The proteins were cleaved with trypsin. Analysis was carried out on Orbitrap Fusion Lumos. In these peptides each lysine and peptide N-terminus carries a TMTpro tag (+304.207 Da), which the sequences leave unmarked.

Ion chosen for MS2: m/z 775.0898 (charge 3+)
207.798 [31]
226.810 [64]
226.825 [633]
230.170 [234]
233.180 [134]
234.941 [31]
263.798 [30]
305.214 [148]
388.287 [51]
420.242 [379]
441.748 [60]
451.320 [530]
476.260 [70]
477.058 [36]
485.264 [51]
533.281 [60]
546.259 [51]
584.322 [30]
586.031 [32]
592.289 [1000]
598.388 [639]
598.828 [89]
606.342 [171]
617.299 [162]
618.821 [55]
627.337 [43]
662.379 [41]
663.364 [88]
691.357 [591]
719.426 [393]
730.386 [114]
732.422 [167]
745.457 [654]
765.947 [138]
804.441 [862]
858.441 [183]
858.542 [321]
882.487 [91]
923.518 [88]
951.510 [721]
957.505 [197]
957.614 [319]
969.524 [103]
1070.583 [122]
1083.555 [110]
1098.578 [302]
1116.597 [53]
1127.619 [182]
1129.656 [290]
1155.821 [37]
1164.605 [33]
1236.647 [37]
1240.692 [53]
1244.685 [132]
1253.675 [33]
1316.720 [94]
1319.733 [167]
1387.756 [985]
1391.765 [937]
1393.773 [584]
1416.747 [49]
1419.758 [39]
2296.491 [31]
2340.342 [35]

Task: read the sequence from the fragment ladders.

Since the precursor at m/z 775.0898 has charge 3+, its neutral mass is 2322.248 Da.

The y ladder begins at 19.018 (water plus a proton) and is read from the C-terminus:
y ion 546.259: +527.241 = an unassigned stretch
y ion 617.299: +71.040 = A
y ion 730.386: +113.087 = L/I
y ion 858.441: +128.055 = Q
y ion 957.505: +99.064 = V
y ion 1070.583: +113.078 = L/I
y ion 1127.619: +57.036 = G
y ion 1240.692: +113.073 = L/I
Beyond the last y ion, up to the whole peptide (MH+): 1082.56 = an unassigned stretch

For the b series, read from the N-terminus and start from a proton (1.007):
b ion 606.342: +605.335 = an unassigned stretch
b ion 719.426: +113.084 = L/I
b ion 882.487: +163.061 = Y
b ion 969.524: +87.037 = S
b ion 1083.555: +114.031 = N
b ion 1253.675: +170.120 = possibly A + V, or G + L/I (order not shown)

From these steps alone: (605.335 Da)LYSNLGLVQLA(527.241 Da). L stands for leucine or isoleucine, which have the same mass.

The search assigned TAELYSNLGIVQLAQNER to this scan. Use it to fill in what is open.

Gap 605.335 -> (tmtpro)-TAE (605.335)
Gap 527.241 -> QNER (527.245)
Whole peptide: calculated 2322.250 Da, measured 2322.248.

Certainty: confident
Annotation: y(4) 546.259 | y(5) 617.299 | y(6) 730.386 | y(7) 858.441 | y(8) 957.505 | y(9) 1070.583 | y(10) 1127.619 | y(11) 1240.692 | b(3) 606.342 | b(4) 719.426 | b(5) 882.487 | b(6) 969.524 | b(7) 1083.555 | b(9) 1253.675 | b(6)-H2O 951.510 | b(9)-NH3 1236.647 | tag ion 305.214
Looks chimeric with: DGDVLFFK, charge 2, m/z 774.95; its peaks: y(1) 451.320 | b(3) 592.289 | y(2) 598.388 | b(4) 691.357 | y(3) 745.457 | b(5) 804.441 | y(4) 858.542 | b(7) 1098.578 | y(7) 1129.656